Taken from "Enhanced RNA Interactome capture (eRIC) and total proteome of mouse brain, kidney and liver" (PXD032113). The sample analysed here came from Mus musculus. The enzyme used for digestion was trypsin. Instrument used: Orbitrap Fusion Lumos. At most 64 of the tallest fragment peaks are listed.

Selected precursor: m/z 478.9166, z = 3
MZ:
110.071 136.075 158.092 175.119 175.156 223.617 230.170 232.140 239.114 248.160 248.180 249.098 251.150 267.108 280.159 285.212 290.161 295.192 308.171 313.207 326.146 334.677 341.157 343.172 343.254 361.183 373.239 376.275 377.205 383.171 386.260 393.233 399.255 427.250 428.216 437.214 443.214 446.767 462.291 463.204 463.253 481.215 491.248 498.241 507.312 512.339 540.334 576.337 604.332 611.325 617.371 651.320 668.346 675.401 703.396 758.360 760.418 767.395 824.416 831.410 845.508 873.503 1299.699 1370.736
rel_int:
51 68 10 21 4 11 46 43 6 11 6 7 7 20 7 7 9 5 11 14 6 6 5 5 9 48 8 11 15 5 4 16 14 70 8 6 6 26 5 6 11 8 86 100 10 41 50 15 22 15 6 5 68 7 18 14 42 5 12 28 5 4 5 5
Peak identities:
175.119: y1 +R
232.140: y2 +G
361.183: y3 +E
498.241: y4 +H
611.325: y5 +L
668.346: y6 +G
334.677: y6^2
831.410: y7 +Y
377.205: b1 +[TMT6plex]-M[Oxidation]
491.248: b2 +N
604.332: b3 +L
767.395: b4 +Y
824.416: b5 +G
158.092: y1-NH3
343.172: y3-H2O
481.215: y4-NH3
651.320: y6-NH3
427.250: b2-CH4SO
540.334: b3-CH4SO
703.396: b4-CH4SO
760.418: b5-CH4SO
873.503: b6-CH4SO
463.253: a2
576.337: a3
239.114: internal-HE-CO
249.098: internal-HE-H2O
251.150: internal-LH
267.108: internal-HE
308.171: internal-GLH
437.214: internal-GLHE
110.071: Imm-H
136.075: Imm-Y
230.170: intact tag
Plausible peptides:
  [TMT6plex]-M[Oxidation]NLYGLHEGR - firm
Modified residues: a TMT 6/10/11-plex tag on the N-terminus and oxidation on M1
Elemental formula: C59[13C]4H100N17[15N]O18S
Calculated monoisotopic mass: 1433.7288 Da
Intensity explained: 76%
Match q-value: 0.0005
Stretches of unproven order: none